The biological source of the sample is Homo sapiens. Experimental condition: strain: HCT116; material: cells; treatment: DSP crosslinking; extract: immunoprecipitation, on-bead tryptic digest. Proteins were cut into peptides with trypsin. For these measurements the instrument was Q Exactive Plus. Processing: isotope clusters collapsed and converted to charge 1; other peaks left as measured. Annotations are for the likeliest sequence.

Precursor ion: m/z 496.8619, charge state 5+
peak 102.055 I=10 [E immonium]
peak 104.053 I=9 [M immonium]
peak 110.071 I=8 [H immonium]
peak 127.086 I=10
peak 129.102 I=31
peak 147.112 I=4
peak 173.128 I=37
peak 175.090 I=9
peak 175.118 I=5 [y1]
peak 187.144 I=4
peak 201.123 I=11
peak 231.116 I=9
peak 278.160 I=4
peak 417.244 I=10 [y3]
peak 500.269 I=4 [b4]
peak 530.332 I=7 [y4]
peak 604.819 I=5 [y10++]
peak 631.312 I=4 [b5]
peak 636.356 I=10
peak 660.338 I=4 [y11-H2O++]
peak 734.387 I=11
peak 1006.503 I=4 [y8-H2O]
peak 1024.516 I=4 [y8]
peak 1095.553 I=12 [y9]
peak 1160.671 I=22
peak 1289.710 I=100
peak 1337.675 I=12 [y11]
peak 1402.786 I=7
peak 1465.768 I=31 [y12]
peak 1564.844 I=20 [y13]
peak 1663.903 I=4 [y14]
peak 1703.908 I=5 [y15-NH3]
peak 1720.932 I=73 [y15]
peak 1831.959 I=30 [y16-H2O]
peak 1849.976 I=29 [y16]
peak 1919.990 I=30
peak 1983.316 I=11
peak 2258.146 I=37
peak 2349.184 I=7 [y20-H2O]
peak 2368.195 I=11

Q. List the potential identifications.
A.
- LKEEMEGVVKELAENNHILER - 99%

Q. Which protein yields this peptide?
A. Serine/threonine-protein kinase TBK1 (TBK1, Q9UHD2), residues 693 to 713.

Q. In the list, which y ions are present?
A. y1, y3, y4, y8, y9, y10, y11, y12, y13, y14, y15 and y16.

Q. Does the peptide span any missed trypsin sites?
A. Yes, 2: after K2 and K10.